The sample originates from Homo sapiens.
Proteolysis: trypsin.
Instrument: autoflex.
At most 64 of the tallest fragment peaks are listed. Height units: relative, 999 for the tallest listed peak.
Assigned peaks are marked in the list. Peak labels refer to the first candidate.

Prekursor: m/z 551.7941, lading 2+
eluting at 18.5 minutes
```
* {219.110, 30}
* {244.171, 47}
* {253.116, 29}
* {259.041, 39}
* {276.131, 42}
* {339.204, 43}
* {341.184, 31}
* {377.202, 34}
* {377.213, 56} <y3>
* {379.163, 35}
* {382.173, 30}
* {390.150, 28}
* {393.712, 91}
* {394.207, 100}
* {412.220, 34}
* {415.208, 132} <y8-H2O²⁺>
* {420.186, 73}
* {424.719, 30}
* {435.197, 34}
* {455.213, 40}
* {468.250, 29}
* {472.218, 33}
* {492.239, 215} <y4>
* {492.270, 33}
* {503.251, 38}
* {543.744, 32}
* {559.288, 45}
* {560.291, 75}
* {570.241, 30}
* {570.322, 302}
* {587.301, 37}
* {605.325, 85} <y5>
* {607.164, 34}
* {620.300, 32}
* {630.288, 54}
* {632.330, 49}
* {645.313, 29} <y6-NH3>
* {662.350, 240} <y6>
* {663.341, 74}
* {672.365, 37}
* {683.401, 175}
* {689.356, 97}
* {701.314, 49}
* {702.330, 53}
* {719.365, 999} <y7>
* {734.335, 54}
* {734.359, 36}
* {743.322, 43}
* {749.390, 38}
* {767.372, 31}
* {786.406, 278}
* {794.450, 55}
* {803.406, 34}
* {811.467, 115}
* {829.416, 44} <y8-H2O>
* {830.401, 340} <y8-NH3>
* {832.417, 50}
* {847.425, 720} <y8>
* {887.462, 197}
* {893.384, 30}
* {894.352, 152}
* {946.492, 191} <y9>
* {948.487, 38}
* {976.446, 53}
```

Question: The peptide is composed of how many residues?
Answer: 11 residues in total.

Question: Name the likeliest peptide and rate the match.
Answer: GVVQGGLDTTR
How sure: 99%

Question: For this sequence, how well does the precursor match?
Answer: Referenced to the computed m/z of 551.7962, the error is -3.8 ppm.

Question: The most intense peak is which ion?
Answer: mz=719.365; ion=y7; description=the last 7 residues (GGLDTTR), charge 1+

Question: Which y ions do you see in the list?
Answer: y3, y4, y5, y6, y7, y8 and y9.

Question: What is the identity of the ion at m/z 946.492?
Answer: Peak m/z 946.492 -> y9: the last 9 residues (VQGGLDTTR), charge 1+.